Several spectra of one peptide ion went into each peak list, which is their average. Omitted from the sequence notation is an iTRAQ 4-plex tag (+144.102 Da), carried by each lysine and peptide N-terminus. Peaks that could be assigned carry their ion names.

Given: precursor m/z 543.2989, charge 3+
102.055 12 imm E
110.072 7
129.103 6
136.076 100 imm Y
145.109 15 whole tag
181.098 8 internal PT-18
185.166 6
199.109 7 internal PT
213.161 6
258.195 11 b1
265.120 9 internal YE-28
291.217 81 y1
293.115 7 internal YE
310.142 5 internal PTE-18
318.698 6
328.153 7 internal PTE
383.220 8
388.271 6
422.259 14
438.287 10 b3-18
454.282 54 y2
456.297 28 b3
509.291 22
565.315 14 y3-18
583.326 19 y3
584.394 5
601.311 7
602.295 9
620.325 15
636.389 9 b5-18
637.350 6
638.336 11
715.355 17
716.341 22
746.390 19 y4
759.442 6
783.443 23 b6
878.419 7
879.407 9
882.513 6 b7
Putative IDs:
  LPTPTEVYEYK (confident)
Mods: only the fixed ones | Chemical formula: C71[13C]6H118N14[15N]2O22 | Theoretical neutral mass: 1626.8749 Da | Bonds covered: 7 of 10

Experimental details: The specimen is from Plasmodium falciparum. Acquired with HCD fragmentation.